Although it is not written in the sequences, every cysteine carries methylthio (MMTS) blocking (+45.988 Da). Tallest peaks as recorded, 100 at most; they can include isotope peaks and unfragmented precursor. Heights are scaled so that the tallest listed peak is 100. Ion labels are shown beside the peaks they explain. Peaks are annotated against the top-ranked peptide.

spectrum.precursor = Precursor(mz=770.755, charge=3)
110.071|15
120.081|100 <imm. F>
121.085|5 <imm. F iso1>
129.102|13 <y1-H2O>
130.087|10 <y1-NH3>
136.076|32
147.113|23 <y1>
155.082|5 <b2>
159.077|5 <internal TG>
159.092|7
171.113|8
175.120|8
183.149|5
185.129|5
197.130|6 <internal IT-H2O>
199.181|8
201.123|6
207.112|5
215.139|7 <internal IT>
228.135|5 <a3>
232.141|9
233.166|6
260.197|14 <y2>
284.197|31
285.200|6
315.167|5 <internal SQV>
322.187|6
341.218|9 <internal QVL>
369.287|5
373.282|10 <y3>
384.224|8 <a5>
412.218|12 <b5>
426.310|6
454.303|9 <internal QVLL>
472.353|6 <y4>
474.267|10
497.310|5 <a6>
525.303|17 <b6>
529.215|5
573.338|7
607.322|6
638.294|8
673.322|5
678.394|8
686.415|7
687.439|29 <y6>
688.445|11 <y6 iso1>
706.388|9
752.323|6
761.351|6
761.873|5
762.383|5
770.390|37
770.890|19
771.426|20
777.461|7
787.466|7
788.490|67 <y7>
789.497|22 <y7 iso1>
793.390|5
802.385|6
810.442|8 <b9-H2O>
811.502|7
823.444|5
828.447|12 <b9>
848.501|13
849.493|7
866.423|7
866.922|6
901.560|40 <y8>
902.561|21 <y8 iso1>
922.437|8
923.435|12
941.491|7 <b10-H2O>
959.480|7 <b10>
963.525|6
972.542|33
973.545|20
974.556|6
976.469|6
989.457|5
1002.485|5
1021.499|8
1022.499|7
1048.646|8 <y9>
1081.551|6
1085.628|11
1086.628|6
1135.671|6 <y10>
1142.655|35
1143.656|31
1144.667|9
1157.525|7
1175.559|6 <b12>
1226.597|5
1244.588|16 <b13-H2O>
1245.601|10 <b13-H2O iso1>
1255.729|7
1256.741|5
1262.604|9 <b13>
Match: GPTGVITTTMTDSFLTSQVLLK
ID confidence: 0.90
Modifications: none; Bond coverage: 14 of 21; From protein: NADPH:adrenodoxin oxidoreductase, mitochondrial (Fdxr, P56522); Location: 405-426; Organism: Rattus norvegicus; Measured neutral mass: 2309.243 Da

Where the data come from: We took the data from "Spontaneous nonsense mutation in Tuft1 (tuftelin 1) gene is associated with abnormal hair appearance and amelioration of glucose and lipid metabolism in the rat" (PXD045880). Derived from Rattus norvegicus. Conditions of this sample: strain: BXH6 recombinant inbred; material: liver; genotype: wild type. Enzyme: trypsin. The instrument in this experiment was Orbitrap Exploris 480; ions were fragmented by HCD.